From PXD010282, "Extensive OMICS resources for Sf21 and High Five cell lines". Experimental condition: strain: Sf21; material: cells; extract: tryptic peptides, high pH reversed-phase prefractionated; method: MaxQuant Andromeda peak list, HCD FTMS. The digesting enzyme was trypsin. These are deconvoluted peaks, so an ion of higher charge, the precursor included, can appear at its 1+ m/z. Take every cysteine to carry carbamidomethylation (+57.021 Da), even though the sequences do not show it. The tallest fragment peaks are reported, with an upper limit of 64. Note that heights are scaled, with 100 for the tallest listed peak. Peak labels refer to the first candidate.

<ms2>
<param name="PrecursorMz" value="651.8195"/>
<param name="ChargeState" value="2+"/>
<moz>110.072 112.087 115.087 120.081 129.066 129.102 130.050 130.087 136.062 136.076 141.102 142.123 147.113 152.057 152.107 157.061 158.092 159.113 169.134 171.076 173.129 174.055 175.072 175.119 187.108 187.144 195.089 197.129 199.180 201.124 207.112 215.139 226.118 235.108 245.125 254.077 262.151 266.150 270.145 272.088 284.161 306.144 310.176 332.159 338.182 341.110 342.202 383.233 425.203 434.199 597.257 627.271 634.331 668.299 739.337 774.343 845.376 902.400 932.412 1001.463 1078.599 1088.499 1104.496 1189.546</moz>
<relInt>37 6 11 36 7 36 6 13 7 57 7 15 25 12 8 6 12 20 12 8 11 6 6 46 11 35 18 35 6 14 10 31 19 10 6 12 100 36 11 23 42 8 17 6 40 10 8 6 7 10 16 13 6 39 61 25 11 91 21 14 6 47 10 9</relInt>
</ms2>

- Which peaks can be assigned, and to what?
  y1 (175.119) | y2 (262.151) | y4 (434.199) | y5 (597.257) | y6 (668.299) | y7 (739.337) | y8 (902.400) | y9 (1001.463) | y10 (1088.499) | y11 (1189.546) | b2 (215.139) | y1-NH3 (158.092) | y2-NH3 (245.125) | b2-H2O (197.129) | b3-H2O (284.161) | a2 (187.144) | int(SV-CO) (159.113) | int(SV) (187.108) | int(YA-CO) (207.112) | int(YA) (235.108) | int(YAA) (306.144) | imm R-NH3 (112.087) | imm Y (136.076)

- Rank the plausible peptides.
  {"LTSVYAAYGDSR": 0.99}